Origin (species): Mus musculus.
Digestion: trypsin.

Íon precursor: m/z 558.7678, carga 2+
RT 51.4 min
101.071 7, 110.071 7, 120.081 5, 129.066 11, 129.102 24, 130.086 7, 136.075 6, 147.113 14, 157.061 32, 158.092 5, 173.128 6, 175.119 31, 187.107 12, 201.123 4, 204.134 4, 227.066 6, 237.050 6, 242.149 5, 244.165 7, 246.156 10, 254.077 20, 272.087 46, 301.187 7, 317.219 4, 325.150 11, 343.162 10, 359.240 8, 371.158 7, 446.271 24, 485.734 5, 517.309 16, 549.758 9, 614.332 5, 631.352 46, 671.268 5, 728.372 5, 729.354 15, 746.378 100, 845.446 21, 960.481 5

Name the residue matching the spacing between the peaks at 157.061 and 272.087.
Observed 115.026, residue mass 115.027, matched to aspartate (D).

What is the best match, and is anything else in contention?
- [Formyl]-QDVDNASLAR (0.90)

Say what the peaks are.
746.378 y7, 272.087 b2, 631.352 y6, 157.061 b1, 175.119 y1, 446.271 y4, 845.446 y8, 254.077 b2-H2O, 517.309 y5, 729.354 y7-NH3, 129.066 a1, 246.156 y2, 343.162 a3, 549.758 precursor-H2O++, 359.240 y3, 371.158 b3, 101.071 imm Q, 173.128 internal SL-CO, 960.481 y9, 158.092 y1-NH3, 728.372 y7-H2O, 671.268 b6, 201.123 internal SL

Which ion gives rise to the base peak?
m/z 746.378 is identified as y7, representing the last 7 residues (DNASLAR), charge 1+.

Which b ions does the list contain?
b1, b2, b3 and b6.

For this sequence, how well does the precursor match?
Theoretical m/z = 558.7676, thus error = +0.3 ppm.